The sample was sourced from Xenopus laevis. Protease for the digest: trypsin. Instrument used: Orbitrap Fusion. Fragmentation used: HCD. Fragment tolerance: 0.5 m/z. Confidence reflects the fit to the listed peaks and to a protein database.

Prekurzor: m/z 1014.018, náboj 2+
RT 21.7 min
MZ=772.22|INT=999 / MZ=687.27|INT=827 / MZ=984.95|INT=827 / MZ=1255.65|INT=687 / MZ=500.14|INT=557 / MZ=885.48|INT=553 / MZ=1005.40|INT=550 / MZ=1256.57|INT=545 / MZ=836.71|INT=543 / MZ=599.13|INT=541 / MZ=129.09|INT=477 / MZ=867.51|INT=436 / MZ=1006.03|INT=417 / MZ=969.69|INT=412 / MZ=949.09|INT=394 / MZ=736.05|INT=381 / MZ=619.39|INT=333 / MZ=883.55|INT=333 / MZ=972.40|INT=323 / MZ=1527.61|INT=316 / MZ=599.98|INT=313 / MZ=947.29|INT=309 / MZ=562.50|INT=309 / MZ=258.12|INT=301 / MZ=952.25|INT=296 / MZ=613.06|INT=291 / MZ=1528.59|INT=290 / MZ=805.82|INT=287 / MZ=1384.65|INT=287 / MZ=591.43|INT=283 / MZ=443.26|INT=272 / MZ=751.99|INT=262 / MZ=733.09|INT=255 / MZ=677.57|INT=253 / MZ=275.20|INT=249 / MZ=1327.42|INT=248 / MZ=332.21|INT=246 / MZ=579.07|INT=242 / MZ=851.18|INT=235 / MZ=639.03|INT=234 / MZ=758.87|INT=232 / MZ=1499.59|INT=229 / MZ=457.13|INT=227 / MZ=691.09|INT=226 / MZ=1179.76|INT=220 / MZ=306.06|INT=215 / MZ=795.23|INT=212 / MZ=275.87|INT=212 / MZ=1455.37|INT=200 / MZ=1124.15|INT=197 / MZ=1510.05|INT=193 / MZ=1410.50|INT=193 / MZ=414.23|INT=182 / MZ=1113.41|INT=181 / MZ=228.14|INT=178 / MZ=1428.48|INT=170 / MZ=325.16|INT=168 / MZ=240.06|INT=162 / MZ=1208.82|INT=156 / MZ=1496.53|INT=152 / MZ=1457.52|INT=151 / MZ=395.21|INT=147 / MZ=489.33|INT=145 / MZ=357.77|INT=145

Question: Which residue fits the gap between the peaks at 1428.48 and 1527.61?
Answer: Here the gap is 99.13, a match for valine (V) with its residue mass of 99.07.

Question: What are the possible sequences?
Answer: KESGELKPEDDVTVGPAQK, 0.99

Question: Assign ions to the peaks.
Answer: 772.22 -> b7+; 1255.65 -> y12+; 500.14 -> y5+; 885.48 -> y17++; 1256.57 -> y12+ M+1; 599.13 -> y6+; 1527.61 -> b14+; 258.12 -> b2+; 1528.59 -> b14+ M+1; 443.26 -> y4+; 275.20 -> y2+; 1327.42 -> b12+; 851.18 -> b8-H2O+; 1499.59 -> a14+; 1410.50 -> b13-H2O+; 1113.41 -> b10+; 1428.48 -> b13+; 240.06 -> b2-H2O+; 1496.53 -> y14+

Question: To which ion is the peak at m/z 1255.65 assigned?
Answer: Peak at m/z 1255.65, assigned y12+: the last 12 residues (PEDDVTVGPAQK), charge 1+.

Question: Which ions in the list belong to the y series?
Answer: y2, y4, y5, y6, y12, y14 and y17.